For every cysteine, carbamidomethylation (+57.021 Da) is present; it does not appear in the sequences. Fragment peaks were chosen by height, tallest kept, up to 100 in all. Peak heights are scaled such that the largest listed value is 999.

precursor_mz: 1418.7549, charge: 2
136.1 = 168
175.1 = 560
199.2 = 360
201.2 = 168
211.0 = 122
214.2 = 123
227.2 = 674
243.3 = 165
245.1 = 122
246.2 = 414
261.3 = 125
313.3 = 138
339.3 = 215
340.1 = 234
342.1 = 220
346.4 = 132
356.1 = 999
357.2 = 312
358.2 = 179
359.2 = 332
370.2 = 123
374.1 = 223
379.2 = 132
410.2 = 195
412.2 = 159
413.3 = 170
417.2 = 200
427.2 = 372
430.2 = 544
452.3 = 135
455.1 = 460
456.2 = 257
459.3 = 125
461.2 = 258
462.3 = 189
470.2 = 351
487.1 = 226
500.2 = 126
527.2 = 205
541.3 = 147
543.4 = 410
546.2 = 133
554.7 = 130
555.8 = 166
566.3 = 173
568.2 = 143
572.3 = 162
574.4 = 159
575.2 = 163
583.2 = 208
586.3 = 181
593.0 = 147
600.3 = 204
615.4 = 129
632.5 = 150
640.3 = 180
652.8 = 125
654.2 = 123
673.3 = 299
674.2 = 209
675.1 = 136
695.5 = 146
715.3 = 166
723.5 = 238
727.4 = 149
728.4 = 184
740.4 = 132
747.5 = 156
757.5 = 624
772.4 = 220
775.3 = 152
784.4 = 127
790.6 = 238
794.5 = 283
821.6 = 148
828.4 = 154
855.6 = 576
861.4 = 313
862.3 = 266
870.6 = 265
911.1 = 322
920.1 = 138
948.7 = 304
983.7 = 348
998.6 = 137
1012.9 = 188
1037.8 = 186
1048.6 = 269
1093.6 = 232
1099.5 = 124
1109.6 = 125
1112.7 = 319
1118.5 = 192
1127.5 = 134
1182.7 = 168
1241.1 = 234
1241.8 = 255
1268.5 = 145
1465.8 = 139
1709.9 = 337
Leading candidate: IIEVQGTAEGEPFSHEELLTLLALAR
Confidence: firm
Runners-up: none
Error: -2.3 ppm; Explained intensity: 48%; Backbone bonds with an ion: 20 of 25; Observed mass: 2835.495 Da; Residues whose order the peaks leave open: A8-E9, P12-F13, S14-H15, T20-L21
Fragment matches:
mz,ion
175.1,y1
199.2,a2
227.2,b2
246.2,y2
342.1,y3-NH3
356.1,b3
357.2,b3 13C
359.2,y3
412.2,y4-H2O
413.3,y4-NH3
430.2,y4
455.1,b4
543.4,y5
566.3,b5-NH3
583.2,b5
640.3,b6
723.5,b7-H2O
740.4,y7-NH3
757.5,y7
784.4,a8
794.5,b8-H2O
855.6,y15^2+
870.6,y8
920.1,y16^2+
948.7,y17^2+
983.7,y9
998.6,b10
1048.6,y19^2+
1099.5,a11 or y20^2+
1109.6,b11-H2O
1112.7,y10
1127.5,b11
1241.8,y11
1465.8,y13
1709.9,y15

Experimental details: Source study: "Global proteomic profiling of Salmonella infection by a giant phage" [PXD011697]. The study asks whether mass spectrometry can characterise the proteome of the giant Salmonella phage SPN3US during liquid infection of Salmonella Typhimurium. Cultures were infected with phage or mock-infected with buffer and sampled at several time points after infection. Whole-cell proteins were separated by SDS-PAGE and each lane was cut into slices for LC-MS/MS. Digestion was done with trypsin. These spectra were measured on Orbitrap Fusion Lumos. The fragment scans are low resolution (about ±0.5 m/z).